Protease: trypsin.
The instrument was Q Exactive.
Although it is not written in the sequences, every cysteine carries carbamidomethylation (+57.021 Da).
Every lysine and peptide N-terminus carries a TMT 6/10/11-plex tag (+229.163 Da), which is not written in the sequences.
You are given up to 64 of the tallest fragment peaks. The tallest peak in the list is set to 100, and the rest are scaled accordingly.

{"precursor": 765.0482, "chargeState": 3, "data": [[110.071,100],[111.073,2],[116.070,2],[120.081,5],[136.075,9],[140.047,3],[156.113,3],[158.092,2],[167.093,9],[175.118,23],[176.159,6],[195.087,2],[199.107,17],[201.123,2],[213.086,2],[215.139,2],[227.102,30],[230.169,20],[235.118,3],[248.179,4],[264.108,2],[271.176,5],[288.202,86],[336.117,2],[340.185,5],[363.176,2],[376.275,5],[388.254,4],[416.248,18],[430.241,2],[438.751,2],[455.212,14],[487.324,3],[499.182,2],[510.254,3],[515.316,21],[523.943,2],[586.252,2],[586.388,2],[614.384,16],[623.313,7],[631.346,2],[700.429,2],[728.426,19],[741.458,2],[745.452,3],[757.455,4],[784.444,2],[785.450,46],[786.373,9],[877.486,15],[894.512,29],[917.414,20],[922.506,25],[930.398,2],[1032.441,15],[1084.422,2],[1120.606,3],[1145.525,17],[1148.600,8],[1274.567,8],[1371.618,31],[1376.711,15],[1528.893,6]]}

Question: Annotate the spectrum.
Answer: 175.12 y1, 288.20 y2, 623.31 y5, 786.37 y6, 917.41 y7, 1032.44 y8, 1145.53 y9, 1274.57 y10, 1371.62 y11, 416.25 b1, 515.32 b2, 614.38 b3, 728.43 b4, 785.45 b5, 922.51 b6, 1148.60 b8, 631.35 b9++, 1376.71 b10, 158.09 y1-NH3, 271.18 y2-NH3, 388.25 a1, 487.32 a2, 586.39 a3, 700.43 a4, 757.46 a5, 894.51 a6, 1120.61 a8, 167.09 internal GH-CO, 195.09 internal GH, 199.11 internal PE-CO, 227.10 internal PE, 235.12 internal HP, 336.12 internal GYD, 340.19 internal PEL, 455.21 internal PELD, 499.18 internal YGYD, 586.25 internal PELDM, 110.07 H immonium, 136.08 Y immonium, 230.17 tag ion, 111.07 H immonium M+1

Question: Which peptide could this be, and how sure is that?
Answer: WVVNGHPELDMYGYDIR
P(correct): 99%
Alternative assignments: none

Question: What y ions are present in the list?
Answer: y1, y2, y5, y6, y7, y8, y9, y10 and y11.

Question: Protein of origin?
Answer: Sarcosine dehydrogenase, mitochondrial (NEMVEDRAFT_v1g174872, A7SVT6), residues 422 to 438.

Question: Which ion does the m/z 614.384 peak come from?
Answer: The peak at m/z 614.384 belongs to b3, i.e. the first 3 residues (WVV), charge 1+.

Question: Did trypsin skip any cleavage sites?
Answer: None.